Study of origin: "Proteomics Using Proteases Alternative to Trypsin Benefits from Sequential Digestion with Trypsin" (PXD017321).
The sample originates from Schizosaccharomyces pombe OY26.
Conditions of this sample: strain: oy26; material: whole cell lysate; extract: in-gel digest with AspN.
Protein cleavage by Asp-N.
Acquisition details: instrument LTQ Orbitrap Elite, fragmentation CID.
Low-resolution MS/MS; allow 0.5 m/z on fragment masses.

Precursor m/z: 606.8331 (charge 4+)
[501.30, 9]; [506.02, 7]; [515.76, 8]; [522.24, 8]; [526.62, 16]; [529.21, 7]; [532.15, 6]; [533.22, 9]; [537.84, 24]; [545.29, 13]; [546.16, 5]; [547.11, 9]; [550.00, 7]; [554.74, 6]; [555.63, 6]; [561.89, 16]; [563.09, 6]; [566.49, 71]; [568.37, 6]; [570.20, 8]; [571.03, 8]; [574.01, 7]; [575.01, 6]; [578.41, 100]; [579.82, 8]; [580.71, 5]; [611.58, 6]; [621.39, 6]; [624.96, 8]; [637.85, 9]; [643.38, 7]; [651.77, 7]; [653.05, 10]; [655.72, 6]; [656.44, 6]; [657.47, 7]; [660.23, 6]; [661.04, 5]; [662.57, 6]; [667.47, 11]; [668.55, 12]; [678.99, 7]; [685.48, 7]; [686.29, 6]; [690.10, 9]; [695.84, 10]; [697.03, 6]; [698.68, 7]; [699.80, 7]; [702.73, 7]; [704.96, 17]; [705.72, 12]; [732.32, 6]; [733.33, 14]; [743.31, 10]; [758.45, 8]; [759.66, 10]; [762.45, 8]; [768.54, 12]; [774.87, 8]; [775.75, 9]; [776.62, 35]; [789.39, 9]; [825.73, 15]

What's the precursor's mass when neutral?
Neutral mass = 4 × (m/z − 1.00728) = 2423.303 Da.

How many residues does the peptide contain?
20 residues.

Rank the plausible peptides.
DRRTVFVSQLANRLTSRELY, almost certain

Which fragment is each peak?
y14++	825.73
y6	768.54
y11++	668.55
y5	667.47